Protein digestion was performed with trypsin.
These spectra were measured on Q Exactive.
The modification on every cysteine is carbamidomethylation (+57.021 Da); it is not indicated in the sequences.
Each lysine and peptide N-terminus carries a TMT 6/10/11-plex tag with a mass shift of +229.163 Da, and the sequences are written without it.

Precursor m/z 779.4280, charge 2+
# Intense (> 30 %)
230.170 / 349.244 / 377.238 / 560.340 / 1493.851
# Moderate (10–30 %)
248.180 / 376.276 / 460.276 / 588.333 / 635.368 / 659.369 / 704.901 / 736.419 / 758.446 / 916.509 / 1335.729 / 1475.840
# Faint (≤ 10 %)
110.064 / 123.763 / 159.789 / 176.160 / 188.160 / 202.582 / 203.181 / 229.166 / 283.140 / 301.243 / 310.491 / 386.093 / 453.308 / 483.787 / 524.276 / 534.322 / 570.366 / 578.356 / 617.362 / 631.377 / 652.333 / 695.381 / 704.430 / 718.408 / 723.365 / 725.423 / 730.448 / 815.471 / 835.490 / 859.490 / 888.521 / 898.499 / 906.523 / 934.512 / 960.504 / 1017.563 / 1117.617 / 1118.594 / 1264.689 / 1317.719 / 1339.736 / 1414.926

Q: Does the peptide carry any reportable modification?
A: Yes, the peptide carries oxidation on M2 and oxidation on W8.

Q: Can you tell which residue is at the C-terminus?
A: Lysine [K].

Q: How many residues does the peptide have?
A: Residues: 9.

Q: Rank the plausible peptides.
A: FM[Oxidation]QAVTGW[Oxidation]K, probability 90%

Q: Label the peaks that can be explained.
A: 230.170 whole tag; 349.244 a1; 376.276 y1; 377.238 b1; 460.276 b2-CH4SO; 524.276 b2; 560.340 y2-H2O; 578.356 y2; 588.333 b3-CH4SO; 617.362 y3-H2O; 635.368 y3; 652.333 b3; 659.369 b4-CH4SO; 718.408 y4-H2O; 723.365 b4; 736.419 y4; 835.490 y5; 859.490 b6-CH4SO; 888.521 y6-H2O; 906.523 y6; 916.509 b7-CH4SO; 1017.563 y7-NH3; 1117.617 y8-CH4SO

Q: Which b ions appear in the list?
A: b1, b2, b3 and b4.

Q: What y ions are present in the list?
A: y1, y2, y3, y4, y5 and y6.

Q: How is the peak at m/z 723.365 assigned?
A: Ion: b4. m/z: 723.365. Corresponds to the first 4 residues (FMQA), charge 1+.

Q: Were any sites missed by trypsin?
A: There are none.